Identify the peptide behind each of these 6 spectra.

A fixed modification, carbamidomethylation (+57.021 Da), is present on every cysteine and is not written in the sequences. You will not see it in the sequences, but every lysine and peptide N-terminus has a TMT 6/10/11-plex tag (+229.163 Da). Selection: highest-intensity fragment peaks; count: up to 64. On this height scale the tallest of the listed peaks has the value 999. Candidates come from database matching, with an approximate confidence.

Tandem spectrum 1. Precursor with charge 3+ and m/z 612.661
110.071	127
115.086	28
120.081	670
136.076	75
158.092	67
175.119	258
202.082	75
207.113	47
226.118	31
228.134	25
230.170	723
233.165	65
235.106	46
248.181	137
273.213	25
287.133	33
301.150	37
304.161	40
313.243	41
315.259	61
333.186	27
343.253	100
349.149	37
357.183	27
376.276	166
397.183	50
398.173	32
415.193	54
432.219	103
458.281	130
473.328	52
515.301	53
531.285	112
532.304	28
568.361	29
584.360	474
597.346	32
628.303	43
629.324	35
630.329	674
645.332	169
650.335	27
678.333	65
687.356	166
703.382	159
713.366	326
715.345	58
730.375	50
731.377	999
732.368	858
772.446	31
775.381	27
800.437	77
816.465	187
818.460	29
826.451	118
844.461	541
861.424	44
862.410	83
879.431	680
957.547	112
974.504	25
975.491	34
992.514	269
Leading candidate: IDGDTIIFSNVQER [99%]
Peak identities:
110.071	127 [n/a]
115.086	28 [n/a]
120.081	670 [Imm-F]
136.076	75 [n/a]
158.092	67 [y1-NH3+]
175.119	258 [y1+]
202.082	75 [int(SN)]
207.113	47 [int(FS-CO)]
226.118	31 [n/a]
228.134	25 [int(VQ)]
230.170	723 [whole tag]
233.165	65 [n/a]
235.106	46 [int(FS)]
248.181	137 [n/a]
273.213	25 [n/a]
287.133	33 [y2-NH3+]
301.150	37 [int(SNV)]
304.161	40 [y2+]
313.243	41 [n/a]
315.259	61 [a1+]
333.186	27 [n/a]
343.253	100 [b1+]
349.149	37 [int(FSN)]
357.183	27 [n/a]
376.276	166 [n/a]
397.183	50 [n/a]
398.173	32 [n/a]
415.193	54 [y3-NH3+]
432.219	103 [y3+]
458.281	130 [b2+]
473.328	52 [n/a]
515.301	53 [b3+]
531.285	112 [y4+]
532.304	28 [n/a]
568.361	29 [n/a]
584.360	474 [n/a]
597.346	32 [n/a]
628.303	43 [y5-NH3+]
629.324	35 [n/a]
630.329	674 [b4+]
645.332	169 [y5+]
650.335	27 [n/a]
678.333	65 [n/a]
687.356	166 [n/a]
703.382	159 [a5+]
713.366	326 [b5-H2O+]
715.345	58 [n/a]
730.375	50 [n/a]
731.377	999 [b5+]
732.368	858 [y6+]
772.446	31 [n/a]
775.381	27 [n/a]
800.437	77 [n/a]
816.465	187 [a6+]
818.460	29 [n/a]
826.451	118 [b6-H2O+]
844.461	541 [b6+]
861.424	44 [y7-H2O+]
862.410	83 [y7-NH3+]
879.431	680 [y7+]
957.547	112 [b7+]
974.504	25 [y8-H2O+]
975.491	34 [y8-NH3+]
992.514	269 [y8+]

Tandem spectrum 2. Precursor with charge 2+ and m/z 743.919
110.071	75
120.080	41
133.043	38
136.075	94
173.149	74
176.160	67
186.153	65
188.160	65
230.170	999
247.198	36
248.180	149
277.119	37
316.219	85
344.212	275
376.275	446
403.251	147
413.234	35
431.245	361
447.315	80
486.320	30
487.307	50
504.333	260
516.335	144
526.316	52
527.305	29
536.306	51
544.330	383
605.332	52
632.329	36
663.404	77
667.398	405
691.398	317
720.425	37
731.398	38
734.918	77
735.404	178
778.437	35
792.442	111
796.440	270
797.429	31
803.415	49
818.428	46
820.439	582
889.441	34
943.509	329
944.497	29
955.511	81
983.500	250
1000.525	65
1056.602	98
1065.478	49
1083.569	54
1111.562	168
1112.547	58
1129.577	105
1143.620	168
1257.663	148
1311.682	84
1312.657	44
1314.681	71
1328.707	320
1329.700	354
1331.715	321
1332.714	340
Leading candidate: NSLFEYQK [99%]
Peak identities:
110.071	75 [n/a]
120.080	41 [Imm-F]
133.043	38 [n/a]
136.075	94 [Imm-Y]
173.149	74 [n/a]
176.160	67 [n/a]
186.153	65 [n/a]
188.160	65 [n/a]
230.170	999 [whole tag]
247.198	36 [n/a]
248.180	149 [n/a]
277.119	37 [int(FE)]
316.219	85 [a1+]
344.212	275 [b1+]
376.275	446 [y1+]
403.251	147 [a2+]
413.234	35 [b2-H2O+]
431.245	361 [b2+]
447.315	80 [n/a]
486.320	30 [y2-H2O+]
487.307	50 [y2-NH3+]
504.333	260 [y2+]
516.335	144 [a3+]
526.316	52 [b3-H2O+]
527.305	29 [b3-NH3+]
536.306	51 [n/a]
544.330	383 [b3+]
605.332	52 [n/a]
632.329	36 [n/a]
663.404	77 [a4+]
667.398	405 [y3+]
691.398	317 [b4+]
720.425	37 [n/a]
731.398	38 [n/a]
734.918	77 [parent-H2O++]
735.404	178 [parent-NH3++]
778.437	35 [n/a]
792.442	111 [a5+]
796.440	270 [y4+]
797.429	31 [n/a]
803.415	49 [b5-NH3+]
818.428	46 [n/a]
820.439	582 [b5+]
889.441	34 [n/a]
943.509	329 [y5+]
944.497	29 [n/a]
955.511	81 [a6+]
983.500	250 [b6+]
1000.525	65 [n/a]
1056.602	98 [y6+]
1065.478	49 [n/a]
1083.569	54 [a7+]
1111.562	168 [b7+]
1112.547	58 [n/a]
1129.577	105 [n/a]
1143.620	168 [y7+]
1257.663	148 [n/a]
1311.682	84 [n/a]
1312.657	44 [n/a]
1314.681	71 [n/a]
1328.707	320 [n/a]
1329.700	354 [n/a]
1331.715	321 [n/a]
1332.714	340 [n/a]

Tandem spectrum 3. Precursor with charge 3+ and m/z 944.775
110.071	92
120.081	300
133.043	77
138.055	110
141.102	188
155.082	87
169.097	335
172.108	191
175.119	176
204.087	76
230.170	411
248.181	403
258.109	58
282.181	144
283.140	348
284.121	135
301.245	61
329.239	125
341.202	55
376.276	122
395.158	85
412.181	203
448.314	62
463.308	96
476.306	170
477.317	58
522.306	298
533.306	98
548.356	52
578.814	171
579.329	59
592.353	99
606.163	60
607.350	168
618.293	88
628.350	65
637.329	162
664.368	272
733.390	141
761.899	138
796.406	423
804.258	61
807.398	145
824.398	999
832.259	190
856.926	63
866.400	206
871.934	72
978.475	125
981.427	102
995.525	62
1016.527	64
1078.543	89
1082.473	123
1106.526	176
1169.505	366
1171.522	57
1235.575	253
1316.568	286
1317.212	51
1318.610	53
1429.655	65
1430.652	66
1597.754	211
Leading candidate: VFMGCPGQEPALFSTDNDDFTVR [99%]
Peak identities:
110.071	92 [n/a]
120.081	300 [Imm-F]
133.043	77 [Imm-C(cam)]
138.055	110 [n/a]
141.102	188 [int(PA-CO)]
155.082	87 [int(PG)]
169.097	335 [int(PA)]
172.108	191 [n/a]
175.119	176 [y1+]
204.087	76 [n/a]
230.170	411 [whole tag]
248.181	403 [n/a]
258.109	58 [int(QE)]
282.181	144 [int(PAL)]
283.140	348 [int(PGQ)]
284.121	135 [n/a]
301.245	61 [a1+]
329.239	125 [b1+]
341.202	55 [n/a]
376.276	122 [n/a]
395.158	85 [n/a]
412.181	203 [int(PGQE)]
448.314	62 [a2+]
463.308	96 [n/a]
476.306	170 [b2+]
477.317	58 [n/a]
522.306	298 [y4+]
533.306	98 [n/a]
548.356	52 [n/a]
578.814	171 [n/a]
579.329	59 [n/a]
592.353	99 [n/a]
606.163	60 [n/a]
607.350	168 [b3+]
618.293	88 [n/a]
628.350	65 [n/a]
637.329	162 [y5+]
664.368	272 [b4+]
733.390	141 [n/a]
761.899	138 [n/a]
796.406	423 [a5+]
804.258	61 [n/a]
807.398	145 [n/a]
824.398	999 [b5+]
832.259	190 [n/a]
856.926	63 [n/a]
866.400	206 [y7+]
871.934	72 [n/a]
978.475	125 [b7+]
981.427	102 [y8+]
995.525	62 [n/a]
1016.527	64 [n/a]
1078.543	89 [a8+]
1082.473	123 [y9+]
1106.526	176 [b8+]
1169.505	366 [y10+]
1171.522	57 [n/a]
1235.575	253 [b9+]
1316.568	286 [y11+]
1317.212	51 [n/a]
1318.610	53 [n/a]
1429.655	65 [y12+]
1430.652	66 [y12+ M+1]
1597.754	211 [y14+]

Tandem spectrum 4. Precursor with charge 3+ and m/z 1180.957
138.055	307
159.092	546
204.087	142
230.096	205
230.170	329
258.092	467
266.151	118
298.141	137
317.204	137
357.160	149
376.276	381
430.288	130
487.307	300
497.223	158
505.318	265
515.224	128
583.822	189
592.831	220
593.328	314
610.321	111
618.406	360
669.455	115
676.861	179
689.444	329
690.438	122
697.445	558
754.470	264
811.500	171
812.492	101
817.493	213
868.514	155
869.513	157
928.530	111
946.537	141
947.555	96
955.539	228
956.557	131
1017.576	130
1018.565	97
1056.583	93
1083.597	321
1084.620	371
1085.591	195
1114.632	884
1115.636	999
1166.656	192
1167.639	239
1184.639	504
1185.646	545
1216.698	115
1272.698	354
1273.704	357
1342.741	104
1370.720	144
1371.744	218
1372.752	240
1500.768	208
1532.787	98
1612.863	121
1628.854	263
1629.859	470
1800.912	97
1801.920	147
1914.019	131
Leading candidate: SLGPLGGGSQTWEGSGVLPCVGTPAEQALEK [99%]
Peak identities:
138.055	307 [n/a]
159.092	546 [Imm-W]
204.087	142 [n/a]
230.096	205 [int(PC-CO)]
230.170	329 [whole tag]
258.092	467 [int(PC)]
266.151	118 [n/a]
298.141	137 [int(PAE)]
317.204	137 [b1+]
357.160	149 [int(PCV)]
376.276	381 [y1+]
430.288	130 [b2+]
487.307	300 [b3+]
497.223	158 [n/a]
505.318	265 [y2+]
515.224	128 [int(PCVGT)]
583.822	189 [n/a]
592.831	220 [n/a]
593.328	314 [n/a]
610.321	111 [int(PAEQAL)]
618.406	360 [y3+]
669.455	115 [n/a]
676.861	179 [n/a]
689.444	329 [y4+]
690.438	122 [n/a]
697.445	558 [b5+]
754.470	264 [b6+]
811.500	171 [b7+]
812.492	101 [n/a]
817.493	213 [y5+]
868.514	155 [b8+]
869.513	157 [b8+ M+1]
928.530	111 [y6-H2O+]
946.537	141 [y6+]
947.555	96 [n/a]
955.539	228 [b9+]
956.557	131 [n/a]
1017.576	130 [y7+]
1018.565	97 [n/a]
1056.583	93 [n/a]
1083.597	321 [b10+]
1084.620	371 [n/a]
1085.591	195 [n/a]
1114.632	884 [y8+]
1115.636	999 [y8+ M+1]
1166.656	192 [b11-H2O+]
1167.639	239 [b11-NH3+]
1184.639	504 [b11+]
1185.646	545 [b11+ M+1]
1216.698	115 [n/a]
1272.698	354 [y10+]
1273.704	357 [y10+ M+1]
1342.741	104 [n/a]
1370.720	144 [b12+]
1371.744	218 [y11+]
1372.752	240 [y11+ M+1]
1500.768	208 [n/a]
1532.787	98 [n/a]
1612.863	121 [n/a]
1628.854	263 [y13+]
1629.859	470 [y13+ M+1]
1800.912	97 [n/a]
1801.920	147 [n/a]
1914.019	131 [n/a]

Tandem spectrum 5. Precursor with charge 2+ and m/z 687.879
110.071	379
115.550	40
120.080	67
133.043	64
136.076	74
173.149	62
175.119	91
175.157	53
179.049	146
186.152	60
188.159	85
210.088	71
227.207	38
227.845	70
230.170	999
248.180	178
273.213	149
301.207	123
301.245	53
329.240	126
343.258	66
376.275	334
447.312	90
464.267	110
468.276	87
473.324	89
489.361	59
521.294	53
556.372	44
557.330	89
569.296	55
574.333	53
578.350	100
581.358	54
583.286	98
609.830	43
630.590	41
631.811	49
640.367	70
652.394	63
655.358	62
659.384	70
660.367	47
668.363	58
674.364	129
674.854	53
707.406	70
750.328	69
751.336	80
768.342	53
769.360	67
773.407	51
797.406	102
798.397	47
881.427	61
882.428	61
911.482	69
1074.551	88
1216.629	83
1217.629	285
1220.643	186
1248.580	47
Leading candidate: AYGFEMAK [99%]
Peak identities:
110.071	379 [n/a]
115.550	40 [n/a]
120.080	67 [Imm-F]
133.043	64 [n/a]
136.076	74 [Imm-Y]
173.149	62 [n/a]
175.119	91 [n/a]
175.157	53 [n/a]
179.049	146 [n/a]
186.152	60 [n/a]
188.159	85 [n/a]
210.088	71 [n/a]
227.207	38 [n/a]
227.845	70 [n/a]
230.170	999 [whole tag]
248.180	178 [n/a]
273.213	149 [a1+]
301.207	123 [b1+]
301.245	53 [n/a]
329.240	126 [n/a]
343.258	66 [n/a]
376.275	334 [y1+]
447.312	90 [y2+]
464.267	110 [b2+]
468.276	87 [n/a]
473.324	89 [n/a]
489.361	59 [n/a]
521.294	53 [b3+]
556.372	44 [n/a]
557.330	89 [n/a]
569.296	55 [n/a]
574.333	53 [n/a]
578.350	100 [y3+]
581.358	54 [n/a]
583.286	98 [n/a]
609.830	43 [n/a]
630.590	41 [n/a]
631.811	49 [n/a]
640.367	70 [a4+]
652.394	63 [n/a]
655.358	62 [n/a]
659.384	70 [n/a]
660.367	47 [n/a]
668.363	58 [b4+]
674.364	129 [n/a]
674.854	53 [n/a]
707.406	70 [y4+]
750.328	69 [n/a]
751.336	80 [n/a]
768.342	53 [n/a]
769.360	67 [n/a]
773.407	51 [n/a]
797.406	102 [b5+]
798.397	47 [n/a]
881.427	61 [n/a]
882.428	61 [n/a]
911.482	69 [y6+]
1074.551	88 [y7+]
1216.629	83 [n/a]
1217.629	285 [n/a]
1220.643	186 [n/a]
1248.580	47 [n/a]

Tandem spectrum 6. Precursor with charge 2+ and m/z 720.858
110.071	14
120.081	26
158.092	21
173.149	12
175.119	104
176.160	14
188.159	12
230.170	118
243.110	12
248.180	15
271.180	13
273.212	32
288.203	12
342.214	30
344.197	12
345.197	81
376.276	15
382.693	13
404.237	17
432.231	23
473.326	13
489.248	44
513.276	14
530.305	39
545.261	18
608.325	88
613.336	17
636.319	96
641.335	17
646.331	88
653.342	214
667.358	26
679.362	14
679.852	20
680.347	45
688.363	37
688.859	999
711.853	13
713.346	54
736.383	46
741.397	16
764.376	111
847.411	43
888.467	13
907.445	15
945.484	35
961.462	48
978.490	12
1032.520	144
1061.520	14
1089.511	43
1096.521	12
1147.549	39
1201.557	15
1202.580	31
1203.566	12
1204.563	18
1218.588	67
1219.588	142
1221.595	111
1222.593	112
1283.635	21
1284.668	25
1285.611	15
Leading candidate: DSGFQM[Oxidation]NQLR [99%]
Peak identities:
110.071	14 [n/a]
120.081	26 [Imm-F]
158.092	21 [y1-NH3+]
173.149	12 [n/a]
175.119	104 [y1+]
176.160	14 [n/a]
188.159	12 [n/a]
230.170	118 [whole tag]
243.110	12 [n/a]
248.180	15 [n/a]
271.180	13 [y2-NH3+]
273.212	32 [n/a]
288.203	12 [y2+]
342.214	30 [n/a]
344.197	12 [n/a]
345.197	81 [b1+]
376.276	15 [n/a]
382.693	13 [n/a]
404.237	17 [a2+]
432.231	23 [b2+]
473.326	13 [n/a]
489.248	44 [b3+]
513.276	14 [y4-NH3+]
530.305	39 [y4+]
545.261	18 [n/a]
608.325	88 [a4+]
613.336	17 [n/a]
636.319	96 [b4+]
641.335	17 [n/a]
646.331	88 [n/a]
653.342	214 [n/a]
667.358	26 [n/a]
679.362	14 [n/a]
679.852	20 [n/a]
680.347	45 [n/a]
688.363	37 [n/a]
688.859	999 [parent-CH4SO++]
711.853	13 [parent-H2O++]
713.346	54 [n/a]
736.383	46 [a5+]
741.397	16 [y6-CH4SO+]
764.376	111 [b5+]
847.411	43 [b6-CH4SO+]
888.467	13 [y7-CH4SO+]
907.445	15 [n/a]
945.484	35 [y8-CH4SO+]
961.462	48 [b7-CH4SO+]
978.490	12 [n/a]
1032.520	144 [y9-CH4SO+]
1061.520	14 [n/a]
1089.511	43 [b8-CH4SO+]
1096.521	12 [y9+]
1147.549	39 [n/a]
1201.557	15 [n/a]
1202.580	31 [n/a]
1203.566	12 [n/a]
1204.563	18 [n/a]
1218.588	67 [n/a]
1219.588	142 [n/a]
1221.595	111 [n/a]
1222.593	112 [n/a]
1283.635	21 [n/a]
1284.668	25 [n/a]
1285.611	15 [n/a]

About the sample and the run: Organism: Homo sapiens. The study characterizes the vitreous proteome and phosphoproteome of patients with idiopathic epiretinal membrane, compared with patients with idiopathic macular hole as controls, to find fibrosis-related biomarkers and therapeutic targets. Samples were TMT-labelled and pooled, with parallel reaction monitoring used for verification. Vitreous lysed with protease and phosphatase inhibitors, acetone-precipitated, trypsin-digested, TMT-labelled, high-pH RP fractionated into 9 fractions, IMAC phosphopeptide enrichment; nanoLC-MS/MS on Orbitrap Exploris 480 with FAIMS, DDA HCD. Sample details: material: vitreous humor. The sample was digested using trypsin. Recorded with HCD fragmentation (instrument: Orbitrap Exploris 480).